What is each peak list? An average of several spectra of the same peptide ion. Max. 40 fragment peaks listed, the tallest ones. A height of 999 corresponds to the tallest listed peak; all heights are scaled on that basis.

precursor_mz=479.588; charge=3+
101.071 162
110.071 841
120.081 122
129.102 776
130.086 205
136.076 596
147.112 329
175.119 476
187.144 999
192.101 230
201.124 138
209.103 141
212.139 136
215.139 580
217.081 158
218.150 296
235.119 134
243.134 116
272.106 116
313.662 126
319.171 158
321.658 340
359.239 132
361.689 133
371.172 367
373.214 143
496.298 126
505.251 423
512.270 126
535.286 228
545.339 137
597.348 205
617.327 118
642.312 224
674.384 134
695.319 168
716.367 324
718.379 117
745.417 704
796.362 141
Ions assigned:
y1: 175.119
y3: 359.239
y4: 496.298
y5: 597.348
b4: 512.270
b5 2+: 313.662
b6 2+: 371.172
H immonium: 110.071
F immonium: 120.081
Top candidate: RFAHNDVTHLAR
Chance of being right: 0.99
Chemical formula: C62H97N23O17; Intensity explained: 23%; Backbone bonds with an ion: 7 of 11; Source protein: 8-amino-7-oxononanoate synthase (bioF, P12998); Residues: 149-160; Taxon: Escherichia coli

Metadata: The sample was sourced from Escherichia coli. Fragmented by HCD.